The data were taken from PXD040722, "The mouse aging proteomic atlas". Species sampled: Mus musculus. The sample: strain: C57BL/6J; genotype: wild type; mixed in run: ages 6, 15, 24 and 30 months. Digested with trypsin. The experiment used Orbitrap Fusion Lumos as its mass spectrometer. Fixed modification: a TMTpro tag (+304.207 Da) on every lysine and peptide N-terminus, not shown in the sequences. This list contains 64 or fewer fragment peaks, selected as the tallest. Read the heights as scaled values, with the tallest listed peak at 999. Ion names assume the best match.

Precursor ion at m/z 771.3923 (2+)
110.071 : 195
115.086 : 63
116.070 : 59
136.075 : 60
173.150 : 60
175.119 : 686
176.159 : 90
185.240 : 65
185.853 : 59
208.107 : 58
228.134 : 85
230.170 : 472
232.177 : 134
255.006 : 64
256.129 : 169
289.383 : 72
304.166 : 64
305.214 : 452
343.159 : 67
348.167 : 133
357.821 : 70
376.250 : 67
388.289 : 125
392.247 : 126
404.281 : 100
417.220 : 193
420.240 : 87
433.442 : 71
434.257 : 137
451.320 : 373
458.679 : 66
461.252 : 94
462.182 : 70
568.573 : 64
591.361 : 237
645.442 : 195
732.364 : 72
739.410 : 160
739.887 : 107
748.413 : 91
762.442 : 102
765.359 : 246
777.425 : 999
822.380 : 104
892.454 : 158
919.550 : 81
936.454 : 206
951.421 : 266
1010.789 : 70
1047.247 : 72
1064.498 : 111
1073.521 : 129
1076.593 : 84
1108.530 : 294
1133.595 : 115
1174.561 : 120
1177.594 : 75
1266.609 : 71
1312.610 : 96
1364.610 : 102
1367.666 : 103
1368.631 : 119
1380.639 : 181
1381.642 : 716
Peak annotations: 175.119 [y1]; 305.214 [cleaved tag]; 348.167 [y2-NH3]; 434.257 [b1]; 461.252 [y3-NH3]; 591.361 [y4]; 765.359 [b4]; 777.425 [y6]; 822.380 [b5]; 892.454 [y7]; 951.421 [b6]; 1064.498 [b7]; 1108.530 [y9]; 1177.594 [b8]; 1367.666 [b9]
Potential peptides:
#1 ESEDGELLW[Trp->Kynurenin]R | good
Monoisotopic mass: 1540.7694 Da | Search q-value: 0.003 | Protein match: Regulator of microtubule dynamics protein 1 (Rmdn1, Q9DCV4) | Location: 106-115